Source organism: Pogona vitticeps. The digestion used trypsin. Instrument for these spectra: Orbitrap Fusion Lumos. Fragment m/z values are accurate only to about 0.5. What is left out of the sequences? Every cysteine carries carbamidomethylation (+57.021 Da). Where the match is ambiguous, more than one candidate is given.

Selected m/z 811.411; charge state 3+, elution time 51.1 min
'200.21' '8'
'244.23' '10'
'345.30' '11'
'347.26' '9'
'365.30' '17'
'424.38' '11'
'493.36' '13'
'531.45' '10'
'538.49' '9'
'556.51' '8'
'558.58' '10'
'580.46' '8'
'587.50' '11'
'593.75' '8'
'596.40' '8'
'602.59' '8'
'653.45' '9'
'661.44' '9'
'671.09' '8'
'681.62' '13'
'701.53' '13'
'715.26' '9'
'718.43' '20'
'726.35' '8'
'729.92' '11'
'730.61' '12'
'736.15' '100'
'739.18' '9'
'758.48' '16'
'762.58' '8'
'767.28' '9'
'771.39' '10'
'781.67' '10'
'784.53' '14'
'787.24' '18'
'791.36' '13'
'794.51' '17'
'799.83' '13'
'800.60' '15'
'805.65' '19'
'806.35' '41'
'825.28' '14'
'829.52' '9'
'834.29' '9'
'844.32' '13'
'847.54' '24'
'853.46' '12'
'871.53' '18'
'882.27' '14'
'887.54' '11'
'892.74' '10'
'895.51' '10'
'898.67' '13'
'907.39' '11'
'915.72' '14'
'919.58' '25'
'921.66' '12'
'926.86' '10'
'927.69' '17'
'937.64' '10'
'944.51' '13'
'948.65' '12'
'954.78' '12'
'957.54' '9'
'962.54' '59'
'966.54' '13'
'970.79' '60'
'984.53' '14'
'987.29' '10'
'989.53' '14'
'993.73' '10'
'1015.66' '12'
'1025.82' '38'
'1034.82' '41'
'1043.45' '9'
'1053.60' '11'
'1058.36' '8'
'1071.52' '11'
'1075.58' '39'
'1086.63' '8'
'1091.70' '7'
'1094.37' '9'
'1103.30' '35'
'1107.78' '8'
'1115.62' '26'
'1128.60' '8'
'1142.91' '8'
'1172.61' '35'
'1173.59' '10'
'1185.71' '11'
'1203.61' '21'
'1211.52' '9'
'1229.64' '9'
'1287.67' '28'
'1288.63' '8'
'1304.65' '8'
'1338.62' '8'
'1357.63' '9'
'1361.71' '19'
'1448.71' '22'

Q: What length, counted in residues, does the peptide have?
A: 23 amino acid residues.

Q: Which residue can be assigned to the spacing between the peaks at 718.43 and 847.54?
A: Difference 129.11, in line with glutamate (E) (residue mass 129.04).

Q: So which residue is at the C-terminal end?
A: Lysine, K.

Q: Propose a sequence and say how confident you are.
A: NLHQSGFSLSGTQIDEGIRSASK, 99%

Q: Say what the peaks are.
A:
- 661.44: y6
- 718.43: y7
- 847.54: y8
- 424.38: y8(2+)
- 962.54: y9
- 1075.58: y10
- 538.49: y10(2+)
- 1203.61: y11
- 602.59: y11(2+)
- 1304.65: y12
- 1361.71: y13
- 681.62: y13(2+)
- 1448.71: y14
- 781.67: y15(2+)
- 825.28: y16(2+)
- 898.67: y17(2+)
- 970.79: y19(2+)
- 1034.82: y20(2+)
- 1103.30: y21(2+)
- 365.30: b3
- 493.36: b4
- 580.46: b5
- 984.53: b9
- 1071.52: b10
- 1128.60: b11
- 1229.64: b12
- 1357.63: b13
- 736.15: b14(2+)
- 944.51: y9-H2O
- 1287.67: y12-NH3
- 853.46: b8-H2O
- 966.54: b9-H2O
- 671.09: b13-NH3(2+)
- 200.21: a2
- 784.53: b15-H2O(2+) or b7
- 805.65: precursor-H2O(3+)
- 1288.63: y12-NH3+i

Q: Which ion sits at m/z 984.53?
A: Peak m/z 984.53 -> b9: the first 9 residues (NLHQSGFSL), charge 1+.